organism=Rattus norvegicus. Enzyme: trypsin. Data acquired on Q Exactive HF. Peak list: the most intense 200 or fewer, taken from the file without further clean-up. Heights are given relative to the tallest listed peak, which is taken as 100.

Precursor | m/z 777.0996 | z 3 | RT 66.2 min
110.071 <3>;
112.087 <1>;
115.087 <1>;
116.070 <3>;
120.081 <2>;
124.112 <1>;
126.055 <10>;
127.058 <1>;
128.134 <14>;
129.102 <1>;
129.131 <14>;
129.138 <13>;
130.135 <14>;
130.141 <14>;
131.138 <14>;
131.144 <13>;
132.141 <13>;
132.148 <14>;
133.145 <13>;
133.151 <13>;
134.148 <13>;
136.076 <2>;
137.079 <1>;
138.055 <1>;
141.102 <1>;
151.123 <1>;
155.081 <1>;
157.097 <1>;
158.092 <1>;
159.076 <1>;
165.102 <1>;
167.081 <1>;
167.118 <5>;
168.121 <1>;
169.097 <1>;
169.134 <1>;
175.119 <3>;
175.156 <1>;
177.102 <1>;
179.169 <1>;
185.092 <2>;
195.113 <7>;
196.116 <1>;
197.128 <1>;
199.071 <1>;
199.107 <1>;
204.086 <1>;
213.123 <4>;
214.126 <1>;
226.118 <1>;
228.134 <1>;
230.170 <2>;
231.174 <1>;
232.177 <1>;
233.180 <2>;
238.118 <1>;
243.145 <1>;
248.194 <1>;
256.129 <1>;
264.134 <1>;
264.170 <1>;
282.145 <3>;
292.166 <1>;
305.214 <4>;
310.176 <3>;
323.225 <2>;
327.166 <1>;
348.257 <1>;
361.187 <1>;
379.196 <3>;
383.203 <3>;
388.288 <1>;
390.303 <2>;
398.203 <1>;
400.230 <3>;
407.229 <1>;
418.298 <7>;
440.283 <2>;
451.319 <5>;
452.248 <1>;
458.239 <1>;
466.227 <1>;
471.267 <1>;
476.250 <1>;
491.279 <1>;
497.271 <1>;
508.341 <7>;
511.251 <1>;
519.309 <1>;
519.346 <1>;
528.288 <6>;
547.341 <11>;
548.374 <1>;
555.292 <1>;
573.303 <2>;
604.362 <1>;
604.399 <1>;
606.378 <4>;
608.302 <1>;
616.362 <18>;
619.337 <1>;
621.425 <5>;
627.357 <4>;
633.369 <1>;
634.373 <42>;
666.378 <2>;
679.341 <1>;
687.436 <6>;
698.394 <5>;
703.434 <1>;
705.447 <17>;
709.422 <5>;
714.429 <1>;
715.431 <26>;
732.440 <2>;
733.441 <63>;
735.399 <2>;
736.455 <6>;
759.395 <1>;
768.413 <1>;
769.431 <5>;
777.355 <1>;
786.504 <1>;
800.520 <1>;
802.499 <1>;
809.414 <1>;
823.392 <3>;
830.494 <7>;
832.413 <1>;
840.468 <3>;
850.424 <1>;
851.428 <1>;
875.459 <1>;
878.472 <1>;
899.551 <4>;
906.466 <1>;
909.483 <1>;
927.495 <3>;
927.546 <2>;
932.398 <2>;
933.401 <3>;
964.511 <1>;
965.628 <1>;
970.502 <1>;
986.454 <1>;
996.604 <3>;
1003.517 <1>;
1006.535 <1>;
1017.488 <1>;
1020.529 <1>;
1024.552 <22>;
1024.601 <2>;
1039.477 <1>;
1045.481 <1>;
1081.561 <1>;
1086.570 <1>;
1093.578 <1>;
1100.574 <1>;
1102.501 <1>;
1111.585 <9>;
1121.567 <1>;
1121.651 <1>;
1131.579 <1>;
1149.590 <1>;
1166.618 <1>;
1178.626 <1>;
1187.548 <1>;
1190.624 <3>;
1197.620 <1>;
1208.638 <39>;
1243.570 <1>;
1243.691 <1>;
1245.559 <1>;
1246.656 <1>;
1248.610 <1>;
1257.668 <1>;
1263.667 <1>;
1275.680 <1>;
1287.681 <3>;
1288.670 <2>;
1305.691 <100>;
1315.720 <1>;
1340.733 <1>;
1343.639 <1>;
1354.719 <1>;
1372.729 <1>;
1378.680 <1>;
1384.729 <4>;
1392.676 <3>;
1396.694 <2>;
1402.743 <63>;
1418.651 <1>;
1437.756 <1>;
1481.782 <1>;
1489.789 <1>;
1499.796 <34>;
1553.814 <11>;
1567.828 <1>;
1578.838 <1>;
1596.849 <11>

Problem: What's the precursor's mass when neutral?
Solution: Mass (neutral) 2328.277 Da, computed as (m/z − 1.00728) × 3.

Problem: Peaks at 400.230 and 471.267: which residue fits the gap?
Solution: A gap of 71.037 fits alanine (A), residue mass 71.037.

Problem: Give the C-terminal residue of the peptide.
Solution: Arginine [R].

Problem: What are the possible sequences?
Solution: (+304.21)-LESVPPPPPSPSAAAVGAPGAR
Probability correct: 99%

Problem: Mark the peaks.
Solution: 175.12 -> y1, 400.23 -> y4, 471.27 -> y5, 528.29 -> y6, 627.36 -> y7, 698.39 -> y8, 769.43 -> y9, 840.47 -> y10, 927.50 -> y11, 1024.55 -> y12, 1111.59 -> y13, 1208.64 -> y14, 1305.69 -> y15, 1402.74 -> y16, 1499.80 -> y17, 1596.85 -> y18, 418.30 -> b1, 547.34 -> b2, 634.37 -> b3, 733.44 -> b4, 830.49 -> b5, 927.55 -> b6, 1024.60 -> b7, 1121.65 -> b8, 158.09 -> y1-17, 383.20 -> y4-17, 909.48 -> y11-18, 1006.54 -> y12-18, 1093.58 -> y13-18, 1190.62 -> y14-18, 1287.68 -> y15-18, 1384.73 -> y16-18, 1481.78 -> y17-18, 1578.84 -> y18-18, 616.36 -> b3-18, 715.43 -> b4-18, 390.30 -> a1, 519.35 -> a2, 606.38 -> a3, 705.45 -> a4, 802.50 -> a5, 899.55 -> a6, 996.60 -> a7, 129.10 -> internal VG-28, 141.10 -> internal AP-28, 155.08 -> internal PG, 157.10 -> internal VG, 159.08 -> internal SA, 167.08 -> internal PS-18, 167.12 -> internal PP-28, 169.10 -> internal AP, 169.13 -> internal VP-28, 185.09 -> internal PS, 195.11 -> internal PP, 197.13 -> internal VP, 226.12 -> internal GAP, 228.13 -> internal AVG, 238.12 -> internal PSA-18, 256.13 -> internal PSA, 264.13 -> internal PPS-18, 282.15 -> internal PPS, 292.17 -> internal PPP, 327.17 -> internal PSAA, 379.20 -> internal PPPS, 398.20 -> internal PSAAA, 466.23 -> internal PPSPS, 476.25 -> internal PPPPS, 497.27 -> internal PSAAAV, 511.25 -> internal PSPSAA, 573.30 -> internal PPPPPS, 112.09 -> imm. R-17, 305.21 -> whole tag, 128.13 -> tag reporter, 129.13 -> tag reporter, 129.14 -> tag reporter, 130.14 -> tag reporter, 130.14 -> tag reporter, 131.14 -> tag reporter, 131.14 -> tag reporter, 132.14 -> tag reporter, 132.15 -> tag reporter, 133.15 -> tag reporter, 133.15 -> tag reporter, 134.15 -> tag reporter, 168.12 -> internal PP-28 isotope, 196.12 -> internal PP isotope

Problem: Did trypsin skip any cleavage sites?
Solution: Missed cleavages: none.

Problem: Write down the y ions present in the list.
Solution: y1, y4, y5, y6, y7, y8, y9, y10, y11, y12, y13, y14, y15, y16, y17 and y18.

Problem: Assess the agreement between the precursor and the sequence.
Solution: The m/z calculates to 777.0994, so the error is +0.3 ppm.

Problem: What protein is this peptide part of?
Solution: Arf-GAP with GTPase, ANK repeat and PH domain-containing protein 2 (Agap2, Q8CGU4), residues 24 to 45.